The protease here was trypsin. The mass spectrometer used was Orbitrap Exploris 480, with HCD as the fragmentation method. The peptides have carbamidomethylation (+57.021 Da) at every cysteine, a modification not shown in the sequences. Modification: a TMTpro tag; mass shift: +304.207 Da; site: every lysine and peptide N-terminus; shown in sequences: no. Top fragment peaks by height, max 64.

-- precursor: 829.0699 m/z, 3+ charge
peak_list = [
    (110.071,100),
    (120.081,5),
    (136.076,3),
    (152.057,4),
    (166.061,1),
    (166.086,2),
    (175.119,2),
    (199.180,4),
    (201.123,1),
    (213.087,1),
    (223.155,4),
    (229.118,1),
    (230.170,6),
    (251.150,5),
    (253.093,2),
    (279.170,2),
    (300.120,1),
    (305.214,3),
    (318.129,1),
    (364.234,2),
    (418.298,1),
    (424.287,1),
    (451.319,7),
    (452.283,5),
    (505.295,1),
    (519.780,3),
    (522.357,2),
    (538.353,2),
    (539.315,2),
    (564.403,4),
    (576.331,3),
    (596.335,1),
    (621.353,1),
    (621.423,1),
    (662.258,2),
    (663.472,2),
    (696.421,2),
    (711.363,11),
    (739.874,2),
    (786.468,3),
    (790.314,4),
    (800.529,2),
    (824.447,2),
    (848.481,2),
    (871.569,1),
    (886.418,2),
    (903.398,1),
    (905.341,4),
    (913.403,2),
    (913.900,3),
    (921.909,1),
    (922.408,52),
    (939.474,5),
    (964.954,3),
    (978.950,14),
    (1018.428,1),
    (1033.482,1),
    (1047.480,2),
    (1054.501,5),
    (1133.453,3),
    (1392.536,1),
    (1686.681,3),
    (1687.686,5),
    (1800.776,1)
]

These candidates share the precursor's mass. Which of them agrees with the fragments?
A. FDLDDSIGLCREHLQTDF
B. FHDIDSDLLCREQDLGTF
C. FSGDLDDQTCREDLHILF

FSGDLDDQTCREDLHILF, choice C.

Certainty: confident
Peak labels:
y1 166.09
y2 279.17
b1 452.28
b2 539.32
b3 596.34
b4 711.36
b5 824.45
b6 939.47
b7 1054.50
b13++ 922.41
b14++ 978.95
b15++ 1047.48
b13-H2O++ 913.40
b13-NH3++ 913.90
a1 424.29
int. DL-CO 201.12
int. LH-CO 223.16
int. DL 229.12
int. LH 251.15
int. LHI 364.23
Imm-H 110.07
Imm-F 120.08
intact tag 305.21